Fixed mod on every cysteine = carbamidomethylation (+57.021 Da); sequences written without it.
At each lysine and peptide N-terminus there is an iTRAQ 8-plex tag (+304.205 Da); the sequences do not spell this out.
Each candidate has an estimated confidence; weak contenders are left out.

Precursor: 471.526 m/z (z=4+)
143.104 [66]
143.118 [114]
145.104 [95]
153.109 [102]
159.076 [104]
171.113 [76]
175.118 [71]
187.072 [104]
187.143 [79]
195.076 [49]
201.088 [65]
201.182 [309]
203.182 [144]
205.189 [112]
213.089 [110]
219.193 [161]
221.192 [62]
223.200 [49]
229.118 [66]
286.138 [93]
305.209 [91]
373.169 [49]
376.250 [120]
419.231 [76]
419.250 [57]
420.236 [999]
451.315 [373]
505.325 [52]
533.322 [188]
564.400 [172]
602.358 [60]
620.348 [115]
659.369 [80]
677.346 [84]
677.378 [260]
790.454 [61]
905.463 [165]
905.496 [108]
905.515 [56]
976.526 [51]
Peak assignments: y1 +K 451.315, y2 +L 564.400, b1 +D 420.236, b2 +L 533.322, b3 +S 620.348, b4 +G 677.378, b5 +L 790.454, b6 +D 905.496, b7 +A 976.526, b4-H2O 659.369, a2 505.325, int. GL-CO 143.118, int. DA-CO 159.076, int. GL 171.113, int. DA 187.072, int. AE 201.088, int. LD 229.118, int. GLD 286.138, int. SGLD 373.169, intact tag 305.209
Sequences that fit:
* DLSGLDAETLLK, probability 0.99
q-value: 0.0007
Protein match: Tyrosine-protein phosphatase non-receptor type (PTPN6, A0ABI7YN24)
Residues: 8-19
Measured neutral mass: 1882.075 Da

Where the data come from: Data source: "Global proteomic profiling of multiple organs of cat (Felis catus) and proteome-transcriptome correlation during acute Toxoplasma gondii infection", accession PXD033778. The sample was taken from Felis catus. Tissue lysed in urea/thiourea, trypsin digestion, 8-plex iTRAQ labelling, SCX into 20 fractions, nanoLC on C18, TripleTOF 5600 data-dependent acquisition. Protease used: trypsin. Note that the instrument was TripleTOF 5600.